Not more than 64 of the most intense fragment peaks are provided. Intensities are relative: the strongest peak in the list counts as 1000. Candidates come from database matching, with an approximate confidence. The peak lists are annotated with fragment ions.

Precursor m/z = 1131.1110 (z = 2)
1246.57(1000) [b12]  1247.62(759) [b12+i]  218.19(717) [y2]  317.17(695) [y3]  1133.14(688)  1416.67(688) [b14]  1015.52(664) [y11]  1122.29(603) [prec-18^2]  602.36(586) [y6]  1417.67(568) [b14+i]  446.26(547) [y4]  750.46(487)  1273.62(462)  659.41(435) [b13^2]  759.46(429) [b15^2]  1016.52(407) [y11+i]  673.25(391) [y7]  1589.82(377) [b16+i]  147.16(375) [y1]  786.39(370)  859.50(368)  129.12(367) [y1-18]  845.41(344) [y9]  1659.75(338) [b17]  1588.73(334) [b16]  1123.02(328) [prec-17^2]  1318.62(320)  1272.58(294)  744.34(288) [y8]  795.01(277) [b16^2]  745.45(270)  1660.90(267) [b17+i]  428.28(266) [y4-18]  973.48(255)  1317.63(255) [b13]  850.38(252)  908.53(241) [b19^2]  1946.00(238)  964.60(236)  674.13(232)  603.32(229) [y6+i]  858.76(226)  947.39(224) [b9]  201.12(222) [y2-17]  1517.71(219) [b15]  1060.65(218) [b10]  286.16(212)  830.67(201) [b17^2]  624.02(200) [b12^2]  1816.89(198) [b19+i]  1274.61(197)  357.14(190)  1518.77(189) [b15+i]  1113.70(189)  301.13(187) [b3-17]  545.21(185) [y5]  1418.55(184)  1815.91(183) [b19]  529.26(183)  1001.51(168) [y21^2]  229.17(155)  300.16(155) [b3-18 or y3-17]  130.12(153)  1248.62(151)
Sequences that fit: {"LFGSIGTRDIADAVTAAGVEVAK": "very high, 99%"}
Elemental formula: C99H165N27O33
Theoretical neutral mass: 2260.2063 Da
Mass error: +0.5 ppm
Bonds covered: 14 of 22
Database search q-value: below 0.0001
Neutral mass: 2260.207 Da

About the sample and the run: The peptides come from proteins digested with trypsin. The mass spectrometer used was Orbitrap Fusion, with HCD as the fragmentation method. Fragment m/z values are accurate only to about 0.5.